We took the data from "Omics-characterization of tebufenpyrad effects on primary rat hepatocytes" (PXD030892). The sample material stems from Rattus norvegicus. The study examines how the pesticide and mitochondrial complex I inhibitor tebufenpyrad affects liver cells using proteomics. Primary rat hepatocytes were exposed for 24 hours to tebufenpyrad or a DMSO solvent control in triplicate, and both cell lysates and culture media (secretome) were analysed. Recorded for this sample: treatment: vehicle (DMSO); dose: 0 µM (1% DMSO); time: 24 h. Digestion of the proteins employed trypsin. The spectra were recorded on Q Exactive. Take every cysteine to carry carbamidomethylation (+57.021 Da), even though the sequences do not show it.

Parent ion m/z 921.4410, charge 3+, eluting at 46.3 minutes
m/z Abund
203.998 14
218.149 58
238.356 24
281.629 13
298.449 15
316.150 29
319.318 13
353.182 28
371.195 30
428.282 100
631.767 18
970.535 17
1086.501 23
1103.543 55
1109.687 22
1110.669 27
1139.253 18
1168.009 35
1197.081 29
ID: (+42.01)-AKEWGYASHNGPEHWHELYPIAK 0.90
PTMs: acetylation on the N-terminus
Formula: C129H176N34O35
Intensity explained: 61%
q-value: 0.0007
Order not fixed by the main ion series: A1-E3, G5-W15, H16-L18, P20-I21, A22-K23
Peak assignments:
* 428.282 = y4+
* 218.149 = y2+
* 1103.543 = y19++
* 1168.009 = b19++
* 371.195 = b3+
* 353.182 = b3-H2O+
* 1086.501 = b18++
* 970.535 = y8+